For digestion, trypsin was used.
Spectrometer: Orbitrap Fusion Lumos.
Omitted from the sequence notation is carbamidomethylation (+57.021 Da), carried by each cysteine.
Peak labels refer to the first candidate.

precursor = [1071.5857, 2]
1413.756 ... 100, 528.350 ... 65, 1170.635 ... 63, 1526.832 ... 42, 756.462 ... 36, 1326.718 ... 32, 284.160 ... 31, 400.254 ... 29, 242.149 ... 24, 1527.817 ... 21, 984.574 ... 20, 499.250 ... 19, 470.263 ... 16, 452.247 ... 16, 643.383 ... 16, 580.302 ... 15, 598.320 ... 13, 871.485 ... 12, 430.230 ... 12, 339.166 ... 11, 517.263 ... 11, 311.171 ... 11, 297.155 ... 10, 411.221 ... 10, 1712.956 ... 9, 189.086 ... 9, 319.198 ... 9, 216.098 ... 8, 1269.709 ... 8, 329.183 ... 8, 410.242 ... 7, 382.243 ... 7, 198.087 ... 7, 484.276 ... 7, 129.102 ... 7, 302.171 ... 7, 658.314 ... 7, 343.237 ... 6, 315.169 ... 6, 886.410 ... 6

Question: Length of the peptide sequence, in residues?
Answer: Length: 21 residues.

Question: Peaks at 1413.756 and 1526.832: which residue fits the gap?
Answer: The gap is 113.076, which matches leucine or isoleucine (L/I), residue mass 113.084.

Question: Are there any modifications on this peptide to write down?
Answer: No modifications to list.

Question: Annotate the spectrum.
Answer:
- y3, 343.237
- y4, 400.254
- y5, 528.350
- y6, 643.383
- y7, 756.462
- y8, 871.485
- y9, 984.574
- y11, 1170.635
- y12, 1269.709
- y13, 1326.718
- y14, 1413.756
- y15, 1526.832
- y17, 1712.956
- b2, 189.086
- b3, 302.171
- b4, 430.230
- b5, 517.263
- y1-H2O, 129.102
- y4-H2O, 382.243
- b3-H2O, 284.160
- b5-H2O, 499.250
- b6-H2O, 598.320
- int. QS-H2O, 198.087
- int. QS, 216.098
- int. LQ, 242.149
- int. QSV-H2O, 297.155
- int. LQS-H2O, 311.171
- int. QSV, 315.169
- int. LQS, 329.183

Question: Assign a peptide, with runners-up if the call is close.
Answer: STLQSVISGVGELDLDKGPVK
Match confidence: 99%

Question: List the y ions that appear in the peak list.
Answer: y3, y4, y5, y6, y7, y8, y9, y11, y12, y13, y14, y15 and y17.

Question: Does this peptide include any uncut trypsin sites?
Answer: 1 (after K17).